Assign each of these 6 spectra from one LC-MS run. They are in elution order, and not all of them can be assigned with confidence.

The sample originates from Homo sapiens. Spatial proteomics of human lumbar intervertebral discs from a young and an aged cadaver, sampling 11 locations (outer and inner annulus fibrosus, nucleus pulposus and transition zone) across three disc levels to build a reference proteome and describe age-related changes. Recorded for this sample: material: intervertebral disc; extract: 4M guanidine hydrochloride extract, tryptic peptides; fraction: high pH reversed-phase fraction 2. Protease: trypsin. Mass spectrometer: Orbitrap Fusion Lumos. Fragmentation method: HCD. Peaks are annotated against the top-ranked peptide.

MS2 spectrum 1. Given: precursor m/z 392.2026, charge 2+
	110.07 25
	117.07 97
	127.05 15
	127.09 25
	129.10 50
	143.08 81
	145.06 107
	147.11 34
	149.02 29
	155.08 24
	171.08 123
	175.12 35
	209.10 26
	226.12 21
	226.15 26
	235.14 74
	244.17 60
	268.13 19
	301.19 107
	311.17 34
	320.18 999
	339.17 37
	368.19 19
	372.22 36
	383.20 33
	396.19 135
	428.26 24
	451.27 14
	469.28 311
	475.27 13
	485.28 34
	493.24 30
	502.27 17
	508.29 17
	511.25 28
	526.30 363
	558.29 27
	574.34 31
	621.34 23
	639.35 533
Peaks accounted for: no assignments
Best candidate: no confident match

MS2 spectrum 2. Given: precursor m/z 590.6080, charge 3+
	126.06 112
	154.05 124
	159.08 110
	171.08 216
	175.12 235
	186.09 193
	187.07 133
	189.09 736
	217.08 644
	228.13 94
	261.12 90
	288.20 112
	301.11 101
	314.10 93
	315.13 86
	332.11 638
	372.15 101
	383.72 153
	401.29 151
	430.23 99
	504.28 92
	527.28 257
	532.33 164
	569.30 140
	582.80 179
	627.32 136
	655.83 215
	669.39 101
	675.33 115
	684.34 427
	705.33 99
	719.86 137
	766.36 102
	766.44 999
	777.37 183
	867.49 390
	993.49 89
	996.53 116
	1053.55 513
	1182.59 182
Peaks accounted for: {"y(1) +R": 175.12, "y(2) +L": 288.20, "y(3) +L": 401.29, "y(4) +M": 532.33, "y(5) +H": 669.39, "y(6) +P": 766.44, "y(6) 2+": 383.72, "y(7) +T": 867.49, "y(8) +E": 996.53, "y(9) +G": 1053.55, "y(9) 2+": 527.28, "y(10) +E": 1182.59, "y(11) 2+ +A": 627.32, "y(12) 2+ +G": 655.83, "y(13) 2+ +G": 684.34, "y(14) 2+ +A": 719.86, "y(15) 2+ +D": 777.37, "b(2) +SE": 217.08, "b(3) +D": 332.11, "y(10)-H2O 2+": 582.80, "y(13)-H2O 2+": 675.33, "b(3)-H2O": 314.10, "a(2)": 189.09, "internal DA-CO": 159.08, "internal AGG": 186.09, "internal DA": 187.07, "internal DAGG": 301.11, "internal GGAE": 315.13}
Best candidate: SEDAGGAEGETPHMLLR (confidence 99%)
Bond coverage: 15 of 16

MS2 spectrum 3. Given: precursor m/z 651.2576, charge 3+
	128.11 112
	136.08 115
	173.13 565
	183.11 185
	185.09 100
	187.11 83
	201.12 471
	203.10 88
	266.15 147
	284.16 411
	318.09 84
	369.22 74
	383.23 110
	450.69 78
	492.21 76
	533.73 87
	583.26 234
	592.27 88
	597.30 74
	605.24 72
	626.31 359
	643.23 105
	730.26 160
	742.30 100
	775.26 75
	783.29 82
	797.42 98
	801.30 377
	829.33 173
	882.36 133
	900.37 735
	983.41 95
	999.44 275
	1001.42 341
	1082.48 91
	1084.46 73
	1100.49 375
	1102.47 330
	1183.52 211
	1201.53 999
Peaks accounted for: {"y(3) +PPR": 369.22, "y(5) +PC(cam)": 626.31, "b(7)": 775.26, "immonium Y": 136.08}
Best candidate: C(cam)EN(deam)TDPGYN(deam)C(cam)LPC(cam)PPR (confidence 35%); or other (confidence 65%)

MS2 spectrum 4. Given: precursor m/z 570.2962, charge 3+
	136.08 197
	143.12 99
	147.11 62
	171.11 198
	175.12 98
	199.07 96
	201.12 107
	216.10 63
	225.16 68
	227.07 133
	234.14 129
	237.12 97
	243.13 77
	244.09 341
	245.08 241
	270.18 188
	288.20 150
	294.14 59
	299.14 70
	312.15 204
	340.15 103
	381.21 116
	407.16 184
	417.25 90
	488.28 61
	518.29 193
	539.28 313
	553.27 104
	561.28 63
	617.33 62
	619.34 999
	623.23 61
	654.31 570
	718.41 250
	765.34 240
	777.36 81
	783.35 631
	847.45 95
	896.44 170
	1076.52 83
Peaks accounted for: {"y(1) +R": 175.12, "y(2) +I": 288.20, "y(3) +E": 417.25, "y(4) +T": 518.29, "y(5) +T": 619.34, "y(6) +V": 718.41, "y(7) +E": 847.45, "y(9) +N(deam)N": 1076.52, "b(2) +VA": 171.11, "b(3) +V": 270.18, "a(2)": 143.12, "immonium Y": 136.08}
Best candidate: VAVVTYN(deam)NEVTTEIR (confidence 55%); or VAVVTYNN(deam)EVTTEIR (confidence 40%)
Same sequence; the site is what is uncertain.

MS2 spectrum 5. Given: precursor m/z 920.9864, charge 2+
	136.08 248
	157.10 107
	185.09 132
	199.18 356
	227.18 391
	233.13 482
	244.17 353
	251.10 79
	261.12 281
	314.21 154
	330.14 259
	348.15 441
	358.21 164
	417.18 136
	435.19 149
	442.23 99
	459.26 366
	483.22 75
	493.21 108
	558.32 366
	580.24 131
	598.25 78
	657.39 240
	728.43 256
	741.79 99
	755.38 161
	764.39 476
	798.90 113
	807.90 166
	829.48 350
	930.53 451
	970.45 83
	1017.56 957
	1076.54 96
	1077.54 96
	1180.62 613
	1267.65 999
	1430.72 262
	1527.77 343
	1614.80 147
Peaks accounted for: {"y(2) +PK": 244.17, "y(3) +N": 358.21, "y(4) +T": 459.26, "y(5) +V": 558.32, "y(6) +V": 657.39, "y(7) +A": 728.43, "y(8) +T": 829.48, "y(9) +T": 930.53, "y(10) +S": 1017.56, "y(11) +Y": 1180.62, "y(12) +S": 1267.65, "y(13) +Y": 1430.72, "y(14) +P": 1527.77, "y(14) 2+": 764.39, "y(15) +S": 1614.80, "y(15) 2+": 807.90, "b(2) +LL": 227.18, "b(3) +S": 314.21, "y(4)-NH3": 442.23, "y(14)-H2O 2+": 755.38, "y(15)-H2O 2+": 798.90, "a(2)": 199.18, "internal SP-CO": 157.10, "internal SP": 185.09, "internal PY-CO": 233.13, "internal YS": 251.10, "internal PY": 261.12, "internal SPY-H2O": 330.14, "internal SPY": 348.15, "internal SPYS": 435.19, "internal PYSYS": 598.25, "immonium Y": 136.08}
Best candidate: LLSPYSYSTTAVVTNPK (confidence 99%)
Bond coverage: 14 of 16

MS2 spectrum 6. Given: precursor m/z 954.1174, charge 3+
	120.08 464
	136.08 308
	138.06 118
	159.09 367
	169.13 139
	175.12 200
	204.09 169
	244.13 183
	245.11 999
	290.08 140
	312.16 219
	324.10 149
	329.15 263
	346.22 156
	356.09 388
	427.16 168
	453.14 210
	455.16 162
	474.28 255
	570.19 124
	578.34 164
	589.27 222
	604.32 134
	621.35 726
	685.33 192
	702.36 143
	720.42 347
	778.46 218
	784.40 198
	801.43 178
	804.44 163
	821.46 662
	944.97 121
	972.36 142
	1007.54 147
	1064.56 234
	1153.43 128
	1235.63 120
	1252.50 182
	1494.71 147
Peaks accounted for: {"y(1) +R": 175.12, "y(2) +K(carb)": 346.22, "y(3) +Q": 474.28, "y(4) +F": 621.35, "y(5) +V": 720.42, "y(6) +T": 821.46, "y(7) +W": 1007.54, "y(8) +G": 1064.56, "y(10) +GN": 1235.63, "y(13) +DGS": 1494.71, "b(5)": 589.27, "b(6) +L": 702.36, "b(7) +V": 801.43, "y(4)-NH3": 604.32, "y(6)-NH3": 804.44, "b(6)-NH3": 685.33, "b(7)-NH3": 784.40, "internal C(cam)E": 290.08, "internal YC(cam)": 324.10, "internal YC(cam)E": 453.14, "immonium F": 120.08, "immonium Y": 136.08, "immonium W": 159.09}
Best candidate: ANQQFLVYC(cam)EIDGSGNGWTVFQK(carb)R (confidence 90%)
Bond coverage: 13 of 23